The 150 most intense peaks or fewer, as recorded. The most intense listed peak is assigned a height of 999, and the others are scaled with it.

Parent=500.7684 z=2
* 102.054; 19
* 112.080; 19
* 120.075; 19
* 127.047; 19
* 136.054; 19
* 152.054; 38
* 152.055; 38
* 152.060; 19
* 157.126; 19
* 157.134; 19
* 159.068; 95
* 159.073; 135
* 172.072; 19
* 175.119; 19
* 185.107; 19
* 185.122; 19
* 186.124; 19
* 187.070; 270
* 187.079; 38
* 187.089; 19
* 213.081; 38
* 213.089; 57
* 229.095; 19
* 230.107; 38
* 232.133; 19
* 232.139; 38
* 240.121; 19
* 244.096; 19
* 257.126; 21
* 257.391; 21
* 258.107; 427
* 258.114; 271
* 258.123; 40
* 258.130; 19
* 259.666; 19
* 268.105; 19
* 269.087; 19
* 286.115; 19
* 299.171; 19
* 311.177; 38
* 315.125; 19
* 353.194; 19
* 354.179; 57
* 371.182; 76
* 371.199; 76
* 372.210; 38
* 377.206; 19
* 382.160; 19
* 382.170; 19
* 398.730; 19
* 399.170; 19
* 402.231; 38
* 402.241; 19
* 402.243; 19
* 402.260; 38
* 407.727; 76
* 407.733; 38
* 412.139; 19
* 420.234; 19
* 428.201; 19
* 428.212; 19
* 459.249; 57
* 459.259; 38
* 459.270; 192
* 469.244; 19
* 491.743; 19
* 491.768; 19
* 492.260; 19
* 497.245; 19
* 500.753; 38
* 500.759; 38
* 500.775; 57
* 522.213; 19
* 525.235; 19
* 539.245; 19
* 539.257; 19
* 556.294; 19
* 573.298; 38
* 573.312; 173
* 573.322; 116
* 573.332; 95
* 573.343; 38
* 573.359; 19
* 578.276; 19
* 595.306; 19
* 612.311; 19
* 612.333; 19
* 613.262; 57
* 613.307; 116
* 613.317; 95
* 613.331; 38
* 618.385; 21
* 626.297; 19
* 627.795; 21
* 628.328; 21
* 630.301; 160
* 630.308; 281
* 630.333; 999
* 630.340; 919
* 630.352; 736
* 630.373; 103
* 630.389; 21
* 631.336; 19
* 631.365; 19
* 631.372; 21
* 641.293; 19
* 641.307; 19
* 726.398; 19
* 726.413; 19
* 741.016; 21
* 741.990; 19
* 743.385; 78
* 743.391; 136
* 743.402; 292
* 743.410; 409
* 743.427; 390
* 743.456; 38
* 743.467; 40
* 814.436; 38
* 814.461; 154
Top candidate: DAALGNGGLGR
Match probability: 99%
Chemical formula: C40H69N15O15
Monoisotopic mass: 999.5098 Da
Mass error: +12.5 ppm
Share of listed intensity explained: 35%
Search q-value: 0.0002
Observed mass: 999.522 Da
Explained peaks:
| m/z | ion |
|---|---|
| 159.073 | a2 |
| 175.119 | y1 |
| 187.070 | b2 |
| 229.095 | GNG internal |
| 232.139 | y2 |
| 258.107 | b3 |
| 286.115 | GNGG internal |
| 371.199 | b4 |
| 372.210 | y8++ |
| 402.243 | y4 |
| 407.733 | y9++ |
| 428.212 | b5 |
| 459.270 | y5 |
| 500.759 | p++ |
| 525.235 | b6-NH3 |
| 573.312 | y6 |
| 613.307 | y7-NH3 |
| 630.333 | y7 |
| 726.398 | y8-NH3 |
| 743.410 | y8 |
| 814.461 | y9 |

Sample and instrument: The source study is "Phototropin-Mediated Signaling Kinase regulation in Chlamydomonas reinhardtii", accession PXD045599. The sample was sourced from Chlamydomonas reinhardtii. enzyme=trypsin. Recorded on TripleTOF 5600.